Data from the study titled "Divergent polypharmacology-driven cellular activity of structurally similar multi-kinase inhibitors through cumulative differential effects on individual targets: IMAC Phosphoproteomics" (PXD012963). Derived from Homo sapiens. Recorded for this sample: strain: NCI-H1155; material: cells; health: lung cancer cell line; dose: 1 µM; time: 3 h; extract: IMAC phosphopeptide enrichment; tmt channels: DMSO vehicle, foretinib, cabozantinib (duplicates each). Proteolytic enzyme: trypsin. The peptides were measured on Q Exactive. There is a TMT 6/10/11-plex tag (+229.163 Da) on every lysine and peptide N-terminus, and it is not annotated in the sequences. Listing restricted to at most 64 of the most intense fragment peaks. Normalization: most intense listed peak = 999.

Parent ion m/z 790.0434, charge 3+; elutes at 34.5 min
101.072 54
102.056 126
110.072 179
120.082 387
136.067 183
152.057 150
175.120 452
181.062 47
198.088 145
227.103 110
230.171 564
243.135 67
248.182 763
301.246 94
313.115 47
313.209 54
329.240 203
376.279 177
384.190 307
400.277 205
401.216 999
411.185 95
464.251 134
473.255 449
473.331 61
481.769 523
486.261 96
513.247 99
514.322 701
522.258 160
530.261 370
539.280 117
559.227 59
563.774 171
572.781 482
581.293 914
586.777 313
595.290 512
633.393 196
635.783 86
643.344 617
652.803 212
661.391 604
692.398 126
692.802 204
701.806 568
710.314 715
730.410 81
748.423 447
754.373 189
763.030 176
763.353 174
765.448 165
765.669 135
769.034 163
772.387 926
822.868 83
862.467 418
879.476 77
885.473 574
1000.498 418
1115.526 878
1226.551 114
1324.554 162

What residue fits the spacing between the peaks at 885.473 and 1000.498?
Observed 115.025, residue mass 115.027, matched to aspartate (D).

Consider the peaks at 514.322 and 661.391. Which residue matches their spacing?
They sit 147.069 apart, and that matches phenylalanine (F) (residue mass 147.068).

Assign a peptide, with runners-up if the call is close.
VANFSNM[Oxidation]DEDDIELEPER, secure

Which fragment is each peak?
E immonium (102.06) | F immonium (120.08) | y1+ (175.12) | internal EP (227.10) | whole tag (230.17) | internal IE (243.14) | a1+ (301.25) | b1+ (329.24) | y3-NH3+ (384.19) | b2+ (400.28) | y3+ (401.22) | b3+ (514.32) | y4+ (530.26) | a4+ (633.39) | y5+ (643.34) | b4+ (661.39) | b5-H2O+ (730.41) | b5+ (748.42) | y6-H2O+ (754.37) | y6+ (772.39) | b6+ (862.47) | y7+ (885.47) | y8+ (1000.50) | y9+ (1115.53) | y10-H2O+ (1226.55)

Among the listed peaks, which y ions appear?
y1, y3, y4, y5, y6, y7, y8 and y9.

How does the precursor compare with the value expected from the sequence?
The m/z calculates to 790.0319, so the error is +14.5 ppm.

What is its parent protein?
Chromodomain-helicase-DNA-binding protein 1 (CHD1, O14646), residues 1021 to 1038.

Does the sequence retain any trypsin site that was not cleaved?
Missed sites: 0.